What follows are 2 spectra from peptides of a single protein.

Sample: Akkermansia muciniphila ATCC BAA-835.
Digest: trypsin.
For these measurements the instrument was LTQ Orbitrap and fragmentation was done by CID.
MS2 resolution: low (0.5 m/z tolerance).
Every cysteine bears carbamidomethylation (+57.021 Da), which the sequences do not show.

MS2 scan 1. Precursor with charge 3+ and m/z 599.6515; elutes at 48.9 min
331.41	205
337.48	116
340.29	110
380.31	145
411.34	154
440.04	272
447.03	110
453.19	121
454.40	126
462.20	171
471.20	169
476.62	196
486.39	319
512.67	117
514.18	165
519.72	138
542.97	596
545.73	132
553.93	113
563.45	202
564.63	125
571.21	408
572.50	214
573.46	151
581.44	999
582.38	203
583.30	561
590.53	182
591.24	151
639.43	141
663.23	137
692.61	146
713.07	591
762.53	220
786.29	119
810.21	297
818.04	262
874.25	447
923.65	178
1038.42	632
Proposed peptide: LIDELEPLDWPESIK 0.99
Peak assignments:
1038.42 b9
542.97 y9^2
713.07 b6
874.25 y7
810.21 b7
462.20 b8^2
471.20 b4
380.31 y6^2
519.72 b9^2
453.19 b4-H2O or b8-H2O^2
786.29 y13^2

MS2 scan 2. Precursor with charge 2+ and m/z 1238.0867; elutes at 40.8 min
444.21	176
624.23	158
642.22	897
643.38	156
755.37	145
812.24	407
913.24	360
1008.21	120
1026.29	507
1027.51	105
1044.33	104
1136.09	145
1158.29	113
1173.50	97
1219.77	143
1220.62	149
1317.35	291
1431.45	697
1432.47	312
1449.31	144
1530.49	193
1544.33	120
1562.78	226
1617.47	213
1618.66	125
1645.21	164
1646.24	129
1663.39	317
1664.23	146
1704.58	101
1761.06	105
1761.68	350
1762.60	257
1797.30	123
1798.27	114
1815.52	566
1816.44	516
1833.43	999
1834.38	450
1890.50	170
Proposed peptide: GFCGYEGSSVNSGFLTGLPTPEAK 0.99
Peak assignments:
1833.43 b18
642.22 y6
1431.45 y14
1815.52 b18-H2O
1816.44 b18-H2O isotope
1026.29 y10
1834.38 b18 isotope
812.24 y8
913.24 y9
1761.68 y18
1663.39 b16
1432.47 y14 isotope
1317.35 y13
1762.60 y18 isotope
1617.47 y16
1530.49 y15
444.21 y4
1890.50 y19
643.38 y6 isotope
1664.23 b16 isotope
1136.09 y22^2
755.37 y7
1449.31 b14
1618.66 y16 isotope
1008.21 y10-H2O
1544.33 b15-H2O
1158.29 b11
1044.33 b10
1704.58 y17
1173.50 y11

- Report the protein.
  Leucine--tRNA ligase (leuS, B2UM29).

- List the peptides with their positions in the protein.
  LIDELEPLDWPESIK (238-252), GFCGYEGSSVNSGFLTGLPTPEAK (406-429).

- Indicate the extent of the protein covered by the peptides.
  5%, that is 39 of 857 residues.